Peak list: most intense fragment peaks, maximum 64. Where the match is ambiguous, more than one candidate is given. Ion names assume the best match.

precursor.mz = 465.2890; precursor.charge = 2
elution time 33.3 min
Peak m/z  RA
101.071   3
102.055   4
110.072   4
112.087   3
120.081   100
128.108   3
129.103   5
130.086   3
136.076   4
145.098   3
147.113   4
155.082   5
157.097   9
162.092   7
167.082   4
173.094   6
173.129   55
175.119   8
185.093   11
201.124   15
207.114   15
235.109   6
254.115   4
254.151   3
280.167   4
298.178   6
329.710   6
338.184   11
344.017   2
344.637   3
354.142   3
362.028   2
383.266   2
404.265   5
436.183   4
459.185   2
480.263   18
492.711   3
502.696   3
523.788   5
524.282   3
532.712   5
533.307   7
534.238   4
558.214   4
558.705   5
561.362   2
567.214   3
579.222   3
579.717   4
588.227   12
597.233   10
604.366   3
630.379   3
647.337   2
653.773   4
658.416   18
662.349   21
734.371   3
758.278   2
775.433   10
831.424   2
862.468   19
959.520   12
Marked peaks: 147.113 is y1 | 561.362 is y5 | 658.416 is y6 | 329.710 is y6^2 | 173.094 is b2 | 129.103 is y1-H2O | 130.086 is y1-NH3 | 155.082 is b2-H2O | 254.151 is b3-H2O | 145.098 is a2
Plausible peptides: {"ATVPSLITK": "90%"}
Molecular formula: C42H76N10O13; Precursor error: +4.4 ppm; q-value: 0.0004; Protein match: Lipoyl synthase, mitochondrial (LIP5, P32875); Protein's organism: Saccharomyces cerevisiae; Measured neutral mass: 928.563 Da; Order not fixed by the main ion series: A1-T2, S5-T8
Another precursor seems to contribute: FSLSPSIEETRK (3+), giving 235.109 is b2 | 404.265 is y3 | 533.307 is y4 | 662.349 is y5 | 775.433 is y6 | 862.468 is y7 | 959.520 is y8

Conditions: The origin of the sample is Saccharomyces cerevisiae. Experimental condition: material: mitochondria; genotype: wild type; method: Orbitrap Exploris 480, DDA positive mode. Enzyme used for proteolysis: trypsin. The technique used to fragment the peptides was HCD.